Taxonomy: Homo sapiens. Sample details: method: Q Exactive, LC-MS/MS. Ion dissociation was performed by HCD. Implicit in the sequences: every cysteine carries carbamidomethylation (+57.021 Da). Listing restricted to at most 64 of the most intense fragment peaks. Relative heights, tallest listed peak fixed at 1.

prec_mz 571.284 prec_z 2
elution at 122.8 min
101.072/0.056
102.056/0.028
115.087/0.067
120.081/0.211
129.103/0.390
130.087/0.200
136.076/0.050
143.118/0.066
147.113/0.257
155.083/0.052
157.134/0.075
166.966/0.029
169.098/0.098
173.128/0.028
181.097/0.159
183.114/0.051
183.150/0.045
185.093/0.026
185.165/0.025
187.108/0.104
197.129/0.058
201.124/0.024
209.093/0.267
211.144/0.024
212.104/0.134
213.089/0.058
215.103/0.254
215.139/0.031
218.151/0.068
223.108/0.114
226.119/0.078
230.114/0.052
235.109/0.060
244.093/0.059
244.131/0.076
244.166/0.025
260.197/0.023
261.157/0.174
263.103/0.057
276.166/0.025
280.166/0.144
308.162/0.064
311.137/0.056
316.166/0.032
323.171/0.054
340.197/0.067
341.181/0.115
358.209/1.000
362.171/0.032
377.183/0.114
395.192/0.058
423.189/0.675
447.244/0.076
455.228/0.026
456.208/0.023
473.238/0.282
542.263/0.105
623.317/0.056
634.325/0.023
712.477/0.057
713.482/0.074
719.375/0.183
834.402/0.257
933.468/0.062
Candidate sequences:
1. (pyro)-QPVDFVDPNK	99%
Modifications: cyclisation to pyroglutamate on the N-terminus; Molecular formula: C52H76N12O17; Calculated mass: 1140.5451 Da; Backbone bonds with an ion: 7 of 9; Protein: Carbamoyl-phosphate synthase [ammonia], mitochondrial (CPS1, P31327); Location: 188-197; Organism: Homo sapiens; Precursor neutral mass: 1140.553 Da
Peak identities: imm(Q) 101.072; imm(F) 120.081; y1-H2O 129.103; y1-NH3 130.087; y1 147.113; a2 181.097; int DP-CO 185.093; int VD-CO 187.108; int PV 197.129; b2 209.093; int PN 212.104; int DP 213.089; int VD 215.103; int DF-CO 235.109; y2-NH3 244.131; y2 261.157; int DF 263.103; a3 280.166; b3 308.162; y3-H2O 340.197; y3-NH3 341.181; y3 358.209; int VDF 362.171; a4 395.192; b4 423.189; y4-H2O 455.228; y4-NH3 456.208; y4 473.238; y6 719.375; y7 834.402; y8 933.468